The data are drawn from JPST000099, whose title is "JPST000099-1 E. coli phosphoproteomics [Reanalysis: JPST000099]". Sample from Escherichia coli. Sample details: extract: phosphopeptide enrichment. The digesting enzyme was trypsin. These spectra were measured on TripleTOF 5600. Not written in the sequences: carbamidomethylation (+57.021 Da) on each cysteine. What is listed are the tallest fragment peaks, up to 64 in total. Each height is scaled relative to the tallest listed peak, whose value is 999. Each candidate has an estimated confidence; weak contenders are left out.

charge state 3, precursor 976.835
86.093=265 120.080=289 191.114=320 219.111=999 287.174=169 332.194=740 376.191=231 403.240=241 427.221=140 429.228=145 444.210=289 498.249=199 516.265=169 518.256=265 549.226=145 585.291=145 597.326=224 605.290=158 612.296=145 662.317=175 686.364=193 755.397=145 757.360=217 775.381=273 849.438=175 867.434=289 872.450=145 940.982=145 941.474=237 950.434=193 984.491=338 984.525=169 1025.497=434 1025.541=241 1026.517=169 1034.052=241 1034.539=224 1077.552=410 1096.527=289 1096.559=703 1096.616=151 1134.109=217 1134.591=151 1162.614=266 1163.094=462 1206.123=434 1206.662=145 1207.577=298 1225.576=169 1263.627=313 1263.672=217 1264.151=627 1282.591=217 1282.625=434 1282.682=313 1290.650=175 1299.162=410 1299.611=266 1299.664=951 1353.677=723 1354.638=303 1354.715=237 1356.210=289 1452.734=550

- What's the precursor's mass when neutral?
  With 1.00728 as the proton mass, (m/z − 1.00728) × 3 = 2927.483 Da.

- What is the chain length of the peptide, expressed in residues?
  Its length is 29 residues.

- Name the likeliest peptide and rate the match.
  FAIADSGLSVSELVSVAWASASTFRGGDK, 0.99

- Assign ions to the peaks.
  219.111 → b2+
1299.664 → y26++ isotope
332.194 → b3+
1353.677 → y13+
1452.734 → y14+
1025.497 → y10+
1206.123 → y24++
1282.625 → y12+
1077.552 → y21++
1299.162 → y26++
984.491 → y19++
191.114 → a2+
1263.627 → y25++
120.080 → imm F
867.434 → y8+
1096.527 → y11+
1162.614 → y23++
518.256 → b5+
403.240 → b4+
1134.109 → y22++
662.317 → b7+
849.438 → y8-H2O+
1290.650 → b13+
605.290 → b6+
940.982 → y18++

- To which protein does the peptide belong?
  Catalase-peroxidase 1 (katG1, Q7A978), residues 455 to 483.

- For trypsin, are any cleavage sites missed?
  The enzyme failed to cut after R25, giving a count of 1.

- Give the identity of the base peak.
  The peak at m/z 219.111 is the ion b2+, which here means the first 2 residues (FA), charge 1+.